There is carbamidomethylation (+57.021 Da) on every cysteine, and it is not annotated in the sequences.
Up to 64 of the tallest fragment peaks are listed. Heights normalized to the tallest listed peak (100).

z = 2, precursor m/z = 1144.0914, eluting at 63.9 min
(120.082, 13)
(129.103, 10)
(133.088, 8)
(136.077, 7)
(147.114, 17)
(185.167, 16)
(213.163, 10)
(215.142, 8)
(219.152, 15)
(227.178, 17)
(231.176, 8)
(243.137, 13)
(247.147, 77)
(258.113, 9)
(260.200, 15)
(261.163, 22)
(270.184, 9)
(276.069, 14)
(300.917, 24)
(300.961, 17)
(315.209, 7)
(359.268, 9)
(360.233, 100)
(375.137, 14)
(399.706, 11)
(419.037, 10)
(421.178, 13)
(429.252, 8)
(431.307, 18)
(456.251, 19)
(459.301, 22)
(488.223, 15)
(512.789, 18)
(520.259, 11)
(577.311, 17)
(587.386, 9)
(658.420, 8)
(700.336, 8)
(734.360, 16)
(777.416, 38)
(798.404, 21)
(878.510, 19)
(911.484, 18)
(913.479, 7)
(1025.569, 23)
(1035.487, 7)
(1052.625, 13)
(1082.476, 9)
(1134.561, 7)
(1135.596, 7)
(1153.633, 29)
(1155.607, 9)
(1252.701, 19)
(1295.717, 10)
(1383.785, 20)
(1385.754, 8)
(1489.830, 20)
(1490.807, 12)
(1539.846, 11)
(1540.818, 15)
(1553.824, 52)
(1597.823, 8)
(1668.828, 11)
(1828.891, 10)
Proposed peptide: VFLVCDPGM[Oxidation]VQFGYADLVIK, 0.99
PTMs: oxidation on M9 | Calculated monoisotopic mass: 2286.1428 Da | Error: +11.1 ppm | Matched intensity: 63% | Backbone bonds with an ion: 14 of 19 | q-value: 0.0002 | Source protein: Aldehyde-alcohol dehydrogenase (adhE, A0AAW9JXB7) | Species: Carnobacterium maltaromaticum | Order not fixed by the main ion series: V1-F2, P7-M9, G13-Y14, D16-L17
Assigned peaks: 120.082 is F immonium, 129.103 is y1-H2O, 136.077 is Y immonium, 147.114 is y1, 185.167 is int(LV-CO), 213.163 is int(LV), 219.152 is a2, 247.147 is b2, 260.200 is y2, 261.163 is int(FL), 276.069 is int(CD), 359.268 is y3, 360.233 is b3, 375.137 is int(VCD), 431.307 is a4, 459.301 is b4, 488.223 is int(LVCD), 587.386 is y5, 658.420 is y6, 734.360 is b6, 777.416 is y14^2, 878.510 is y8, 1025.569 is y9, 1035.487 is b9, 1134.561 is b10, 1135.596 is parent-NH3^2, 1153.633 is y10, 1252.701 is y11, 1489.830 is y14-CH4SO, 1553.824 is y14, 1668.828 is y15, 1828.891 is y16

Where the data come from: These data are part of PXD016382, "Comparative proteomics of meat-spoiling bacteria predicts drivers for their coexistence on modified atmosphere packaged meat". Conditions of this sample: material: bacterial cells; medium: meat simulation medium; time: exponential growth phase. Digested with trypsin. Acquired on Q Exactive HF-X with HCD.